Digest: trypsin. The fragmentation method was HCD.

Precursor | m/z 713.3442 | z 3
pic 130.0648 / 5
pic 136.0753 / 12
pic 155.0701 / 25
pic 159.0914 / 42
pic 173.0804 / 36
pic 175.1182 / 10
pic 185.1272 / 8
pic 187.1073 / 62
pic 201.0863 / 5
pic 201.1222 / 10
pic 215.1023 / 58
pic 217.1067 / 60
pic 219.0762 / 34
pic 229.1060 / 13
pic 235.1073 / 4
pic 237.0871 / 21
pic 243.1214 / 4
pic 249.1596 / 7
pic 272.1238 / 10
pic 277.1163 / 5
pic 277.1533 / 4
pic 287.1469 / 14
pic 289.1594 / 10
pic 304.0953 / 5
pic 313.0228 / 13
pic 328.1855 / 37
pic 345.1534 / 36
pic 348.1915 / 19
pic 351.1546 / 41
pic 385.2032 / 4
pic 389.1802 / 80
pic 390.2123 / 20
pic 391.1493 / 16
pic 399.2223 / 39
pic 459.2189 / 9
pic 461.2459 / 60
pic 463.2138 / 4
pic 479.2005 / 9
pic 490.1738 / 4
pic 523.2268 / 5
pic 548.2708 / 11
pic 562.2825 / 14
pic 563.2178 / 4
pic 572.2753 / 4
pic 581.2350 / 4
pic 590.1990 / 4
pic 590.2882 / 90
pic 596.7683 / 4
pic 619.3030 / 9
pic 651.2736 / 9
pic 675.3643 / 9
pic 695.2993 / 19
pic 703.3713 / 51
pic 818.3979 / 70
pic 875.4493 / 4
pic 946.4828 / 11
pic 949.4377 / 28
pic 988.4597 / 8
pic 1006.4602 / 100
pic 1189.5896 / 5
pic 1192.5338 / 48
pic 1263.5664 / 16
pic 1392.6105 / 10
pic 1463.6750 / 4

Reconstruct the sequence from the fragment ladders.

Precursor record: m/z 713.3442 | charge 3+ | neutral mass 2137.011 Da.

y ladder, starting at 19.018 for water plus a proton, read from the C-terminus:
y1 175.1182: +156.1004 = R
y2 289.1594: +114.0412 = N
y3 390.2123: +101.0529 = T
y4 461.2459: +71.0336 = A
y5 590.2882: +129.0423 = E
y6 703.3713: +113.0831 = L/I
y7 818.3979: +115.0266 = D
y8 949.4377: +131.0398 = M
y9 1006.4602: +57.0225 = G
y10 1192.5338: +186.0736 = W
y11 1263.5664: +71.0326 = A
y12 1392.6105: +129.0441 = E
Subtracting the last y ion from MH+: 745.41 = an unresolved gap

Take a proton (1.007) as the start and read the b series from the N-terminus:
b2 215.1023: +214.0950 = a gap that may be D + V (this step gives no order)
b3 328.1855: +113.0832 = L/I
b4 399.2223: +71.0368 = A
b5 562.2825: +163.0602 = Y
b6 675.3643: +113.0818 = L/I
b8 875.4493: +200.0850 = a gap that may be A + E (this step gives no order)
b9 946.4828: +71.0335 = A
b11 1189.5896: +243.1068 = a gap that may be D + K, or G + W (this step gives no order)

Joining the ladders at b 675.3643 and y 1392.6105: 71.05 = A

These steps get as far as [214.0950]LAYLAEAWGMDLEATNR, leaving the gaps open. Read L as L or I.

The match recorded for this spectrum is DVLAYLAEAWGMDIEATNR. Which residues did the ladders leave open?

Gap 214.0950 -> DV (214.095)
The peptide's calculated mass is 2137.015 Da.

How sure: 99%
Explained peaks:
1006.4602: y(9)
590.2882: y(5)
818.3979: y(7)
187.1073: a(2)
461.2459: y(4)
215.1023: b(2)
703.3713: y(6)
1192.5338: y(10)
159.0914: imm(W)
399.2223: b(4)
328.1855: b(3)
949.4377: y(8)
390.2123: y(3)
348.1915: int. LAY
1263.5664: y(11)
562.2825: b(5)
136.0753: imm(Y)
946.4828: b(9)
175.1182: y(1)
289.1594: y(2)
1392.6105: y(12)
272.1238: int. AEA
675.3643: b(6)
185.1272: int. LA
988.4597: y(9)-H2O
249.1596: int. YL-CO
304.0953: int. GMD
201.0863: int. AE
1189.5896: b(11)
490.1738: int. WGMD
277.1533: int. YL
875.4493: b(8)
596.7683: y(10)++
235.1073: int. AY
572.2753: y(5)-H2O